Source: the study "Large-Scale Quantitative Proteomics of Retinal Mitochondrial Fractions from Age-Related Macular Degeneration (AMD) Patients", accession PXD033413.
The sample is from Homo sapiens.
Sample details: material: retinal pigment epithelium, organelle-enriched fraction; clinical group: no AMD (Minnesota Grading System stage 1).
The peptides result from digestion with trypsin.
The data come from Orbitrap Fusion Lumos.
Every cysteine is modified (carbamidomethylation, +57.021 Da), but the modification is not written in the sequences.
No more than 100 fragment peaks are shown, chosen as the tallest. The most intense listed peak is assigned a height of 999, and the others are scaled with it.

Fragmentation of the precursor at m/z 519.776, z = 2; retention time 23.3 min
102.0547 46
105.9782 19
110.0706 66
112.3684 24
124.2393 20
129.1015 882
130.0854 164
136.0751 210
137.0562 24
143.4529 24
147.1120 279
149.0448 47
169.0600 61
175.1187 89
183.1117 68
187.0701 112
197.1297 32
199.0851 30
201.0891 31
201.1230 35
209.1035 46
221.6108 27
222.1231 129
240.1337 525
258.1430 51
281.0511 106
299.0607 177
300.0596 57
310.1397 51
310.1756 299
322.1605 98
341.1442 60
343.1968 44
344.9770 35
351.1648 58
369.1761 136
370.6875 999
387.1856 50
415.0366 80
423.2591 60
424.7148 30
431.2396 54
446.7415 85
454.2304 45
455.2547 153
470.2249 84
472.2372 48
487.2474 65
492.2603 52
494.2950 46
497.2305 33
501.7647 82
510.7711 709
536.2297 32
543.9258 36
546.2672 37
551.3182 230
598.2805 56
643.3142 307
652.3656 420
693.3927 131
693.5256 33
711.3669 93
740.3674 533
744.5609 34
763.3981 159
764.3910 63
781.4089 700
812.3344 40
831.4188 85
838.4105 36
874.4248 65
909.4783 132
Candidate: EKETGALYK
Conf.: 99%
Also possible: none close
Modified residues: none
Calculated monoisotopic mass: 1037.5393 Da
Bonds covered: 8 of 8
Neutral mass: 1037.537 Da
What each peak is: y1 (147.1120), y2 (310.1756), y3 (423.2591), y4 (494.2950), y5 (551.3182), y6 (652.3656), y7 (781.4089), y8++ (455.2547), b2 (258.1430), b3 (387.1856), y1-H2O (129.1015), y1-NH3 (130.0854), y7-H2O (763.3981), y8-NH3++ (446.7415), b2-H2O (240.1337), b3-H2O (369.1761), b4-H2O (470.2249), b6-H2O (598.2805), b7-H2O (711.3669), b8-H2O (874.4248), a1 (102.0547), parent-H2O++ (510.7711), TGAL internal (343.1968), immonium Y (136.0751)